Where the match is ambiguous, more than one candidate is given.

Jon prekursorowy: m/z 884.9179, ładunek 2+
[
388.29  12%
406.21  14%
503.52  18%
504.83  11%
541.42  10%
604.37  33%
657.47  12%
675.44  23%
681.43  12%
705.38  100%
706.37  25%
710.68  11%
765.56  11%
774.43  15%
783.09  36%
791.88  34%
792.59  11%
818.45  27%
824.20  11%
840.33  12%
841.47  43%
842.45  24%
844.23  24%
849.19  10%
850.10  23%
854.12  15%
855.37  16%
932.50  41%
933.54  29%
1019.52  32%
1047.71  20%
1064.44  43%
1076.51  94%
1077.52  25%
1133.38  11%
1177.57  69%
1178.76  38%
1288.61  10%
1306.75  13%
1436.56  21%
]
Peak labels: y3+ +QLK = 388.29; y5+ +TD = 604.37; y6+ +T = 705.38; y7+ +I = 818.45; y8+ +N = 932.50; y9+ +S = 1019.52; y10+ +G = 1076.51; y11+ +T = 1177.57; y12+ +E = 1306.75; y14++ +M(ox)E = 791.88; y15++ +V = 841.47; b10+ = 1064.44; y12-H2O+ = 1288.61; y14-H2O++ = 783.09; y6+ iso1 = 706.37; y8+ iso1 = 933.54; y10+ iso1 = 1077.52; y11+ iso1 = 1178.76
Top hit: SVM(ox)EETGSNITTDQLK (99%)
Chemical formula: C71H121N19O31S
Calculated mass: 1767.8197 Da
Precursor error: +0.9 ppm
Share of listed intensity explained: 68%
Bonds covered: 11 of 15
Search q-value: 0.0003
Observed mass: 1767.821 Da

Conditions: The study covers Triticum aestivum and [Pennisetum] glaucum subsp. monodii. Comparative physiological and proteomic study of drought stress responses in drought-tolerant and susceptible genotypes of pearl millet (843-22B, ICTP8203) and wheat (White Fife, TRI 5630). Roots, leaves and seeds were collected from well-watered control and drought-stressed plants with four biological replicates per condition to define stay-green and senescence proteome signatures. Sample details: extract: total protein, SDS-PAGE pre-fractionated, in-gel tryptic digest. Protease: trypsin. Acquisition details: instrument LTQ Orbitrap Elite, fragmentation CID. Expect fragment mass errors of up to 0.5 m/z.